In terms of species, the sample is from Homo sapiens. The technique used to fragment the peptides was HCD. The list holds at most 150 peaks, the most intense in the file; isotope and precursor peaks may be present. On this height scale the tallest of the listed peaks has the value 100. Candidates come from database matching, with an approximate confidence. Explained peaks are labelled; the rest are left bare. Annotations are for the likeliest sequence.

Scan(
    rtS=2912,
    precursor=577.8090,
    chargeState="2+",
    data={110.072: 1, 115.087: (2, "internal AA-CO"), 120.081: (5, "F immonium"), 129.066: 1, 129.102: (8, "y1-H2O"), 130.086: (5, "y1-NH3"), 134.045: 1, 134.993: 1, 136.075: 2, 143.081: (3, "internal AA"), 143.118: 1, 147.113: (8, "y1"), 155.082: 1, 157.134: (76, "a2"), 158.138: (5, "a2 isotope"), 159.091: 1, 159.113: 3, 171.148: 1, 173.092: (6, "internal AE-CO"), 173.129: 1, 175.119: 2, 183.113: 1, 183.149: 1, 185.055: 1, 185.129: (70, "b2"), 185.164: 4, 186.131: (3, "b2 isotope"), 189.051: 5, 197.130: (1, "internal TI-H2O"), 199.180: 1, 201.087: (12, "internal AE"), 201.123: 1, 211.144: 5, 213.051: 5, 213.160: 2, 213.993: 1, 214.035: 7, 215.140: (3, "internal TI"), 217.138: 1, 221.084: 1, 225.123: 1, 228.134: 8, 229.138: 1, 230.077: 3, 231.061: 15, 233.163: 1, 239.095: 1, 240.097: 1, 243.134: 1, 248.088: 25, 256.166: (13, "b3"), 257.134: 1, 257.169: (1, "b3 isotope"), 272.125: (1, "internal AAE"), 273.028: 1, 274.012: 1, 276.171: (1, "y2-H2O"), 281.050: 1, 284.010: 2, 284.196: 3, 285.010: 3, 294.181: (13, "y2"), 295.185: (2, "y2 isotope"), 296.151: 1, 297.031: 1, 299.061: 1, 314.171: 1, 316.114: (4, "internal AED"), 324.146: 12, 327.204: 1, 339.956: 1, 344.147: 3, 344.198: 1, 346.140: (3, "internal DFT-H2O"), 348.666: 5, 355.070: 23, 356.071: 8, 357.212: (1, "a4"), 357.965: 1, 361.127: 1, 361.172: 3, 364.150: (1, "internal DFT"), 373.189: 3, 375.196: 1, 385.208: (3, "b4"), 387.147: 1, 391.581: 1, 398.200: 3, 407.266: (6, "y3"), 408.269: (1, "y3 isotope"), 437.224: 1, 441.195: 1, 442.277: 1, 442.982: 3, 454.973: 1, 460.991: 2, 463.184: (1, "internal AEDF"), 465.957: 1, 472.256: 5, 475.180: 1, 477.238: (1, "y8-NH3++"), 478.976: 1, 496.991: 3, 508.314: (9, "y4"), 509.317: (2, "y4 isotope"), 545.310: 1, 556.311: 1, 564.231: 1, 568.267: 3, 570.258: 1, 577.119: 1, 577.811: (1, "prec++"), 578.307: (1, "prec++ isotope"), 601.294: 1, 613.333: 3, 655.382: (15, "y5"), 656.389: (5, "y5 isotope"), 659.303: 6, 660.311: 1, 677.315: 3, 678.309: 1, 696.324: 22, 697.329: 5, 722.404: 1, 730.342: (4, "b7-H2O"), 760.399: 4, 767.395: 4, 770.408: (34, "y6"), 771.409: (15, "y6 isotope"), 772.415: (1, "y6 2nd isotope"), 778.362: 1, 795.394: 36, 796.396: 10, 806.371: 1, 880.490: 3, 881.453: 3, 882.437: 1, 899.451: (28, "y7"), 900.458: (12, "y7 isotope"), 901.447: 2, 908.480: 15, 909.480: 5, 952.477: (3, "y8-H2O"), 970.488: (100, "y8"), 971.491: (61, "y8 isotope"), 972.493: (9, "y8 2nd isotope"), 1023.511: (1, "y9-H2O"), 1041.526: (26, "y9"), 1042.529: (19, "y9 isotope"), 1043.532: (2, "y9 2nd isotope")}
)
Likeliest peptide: LAAEDFTIFK
Estimated confidence: 99%
Formula: C55H83N11O16
Explained intensity: 64%
Backbone bonds with an ion: 9 of 9
Protein: Cilia- and flagella-associated protein 36 (CFAP36, Q96G28)
Position in protein: 101-110
Protein's organism: Homo sapiens
Measured neutral mass: 1153.603 Da
Order taken from the database: none